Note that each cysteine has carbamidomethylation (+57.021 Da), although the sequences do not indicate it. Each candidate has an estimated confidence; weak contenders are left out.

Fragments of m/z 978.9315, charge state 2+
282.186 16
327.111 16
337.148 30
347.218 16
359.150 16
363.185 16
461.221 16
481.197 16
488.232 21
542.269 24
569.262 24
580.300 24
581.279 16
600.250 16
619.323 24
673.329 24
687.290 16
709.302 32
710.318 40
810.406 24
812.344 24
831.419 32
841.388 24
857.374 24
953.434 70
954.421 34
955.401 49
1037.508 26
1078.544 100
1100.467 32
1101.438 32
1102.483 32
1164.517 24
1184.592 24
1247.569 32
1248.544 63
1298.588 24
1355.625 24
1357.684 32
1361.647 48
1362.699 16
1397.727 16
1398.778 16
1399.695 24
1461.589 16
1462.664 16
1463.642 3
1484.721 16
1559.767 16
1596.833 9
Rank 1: SFTCTLFM(ox)PFEEFER [high, 90%]
PTMs: oxidation on M8
Molecular formula: C89H125N19O27S2
Error: +2.6 ppm
Explained intensity: 24%
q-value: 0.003
Neutral mass: 1955.848 Da
Residues whose order the peaks leave open: S1-L6, E11-R15
Fragment ions:
282.186 16 none
327.111 16 none
337.148 30 none
347.218 16 none
359.150 16 none
363.185 16 none
461.221 16 none
481.197 16 none
488.232 21 none
542.269 24 none
569.262 24 none
580.300 24 none
581.279 16 none
600.250 16 none
619.323 24 none
673.329 24 none
687.290 16 none
709.302 32 y5
710.318 40 b6
810.406 24 none
812.344 24 none
831.419 32 none
841.388 24 none
857.374 24 b7
953.434 70 y7
954.421 34 none
955.401 49 none
1037.508 26 none
1078.544 100 none
1100.467 32 y8
1101.438 32 b9
1102.483 32 none
1164.517 24 none
1184.592 24 none
1247.569 32 y9
1248.544 63 b10
1298.588 24 none
1355.625 24 none
1357.684 32 none
1361.647 48 none
1362.699 16 none
1397.727 16 none
1398.778 16 none
1399.695 24 none
1461.589 16 none
1462.664 16 none
1463.642 3 none
1484.721 16 none
1559.767 16 none
1596.833 9 none

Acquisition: Enzyme used for proteolysis: trypsin.